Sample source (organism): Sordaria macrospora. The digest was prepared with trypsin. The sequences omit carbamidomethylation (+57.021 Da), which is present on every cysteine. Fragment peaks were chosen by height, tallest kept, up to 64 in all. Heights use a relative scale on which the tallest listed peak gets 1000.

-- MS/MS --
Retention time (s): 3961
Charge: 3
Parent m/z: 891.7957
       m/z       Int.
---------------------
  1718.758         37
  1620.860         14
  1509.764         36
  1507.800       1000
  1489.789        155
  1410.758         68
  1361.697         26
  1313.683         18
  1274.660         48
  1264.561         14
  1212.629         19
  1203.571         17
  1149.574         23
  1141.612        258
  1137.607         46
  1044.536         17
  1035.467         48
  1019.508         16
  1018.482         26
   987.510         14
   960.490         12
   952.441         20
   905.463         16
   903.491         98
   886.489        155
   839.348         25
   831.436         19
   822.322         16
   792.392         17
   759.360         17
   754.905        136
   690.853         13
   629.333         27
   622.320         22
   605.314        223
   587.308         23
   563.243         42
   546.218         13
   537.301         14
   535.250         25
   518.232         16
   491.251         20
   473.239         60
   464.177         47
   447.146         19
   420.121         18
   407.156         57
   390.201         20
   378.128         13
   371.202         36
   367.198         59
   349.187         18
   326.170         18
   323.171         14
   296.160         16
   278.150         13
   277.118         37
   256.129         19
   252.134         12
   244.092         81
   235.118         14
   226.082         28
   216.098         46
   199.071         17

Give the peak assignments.
y3	371.20
y5	605.31
y8	886.49
y11	1141.61
y13	1313.68
y14	1410.76
y15	1507.80
b2	244.09
b3	407.16
b4	464.18
b5	563.24
b7	839.35
b8	952.44
y5-H2O	587.31
y15-H2O	1489.79
b2-H2O	226.08
b4-NH3	447.15
b5-NH3	546.22
b7-NH3	822.32
b9-H2O	1035.47
a2	216.10
a5	535.25
internal PH	235.12
internal PGT	256.13
internal FE	277.12
internal PPT-H2O	278.15
internal PPT	296.16
internal PPTA	367.20
internal FEI	390.20
internal FEIT	491.25
internal PGTPAI	537.30

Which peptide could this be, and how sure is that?
NEYGVFEITIPPTAPGTPAIPHHSK
P(correct): 0.99

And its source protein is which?
1,4-alpha-glucan-branching enzyme (SMACR_04163, A0A8S8ZS78), residues 117 to 141.

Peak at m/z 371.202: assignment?
m/z 371.202 is identified as y3, representing the last 3 residues (HSK), charge 1+.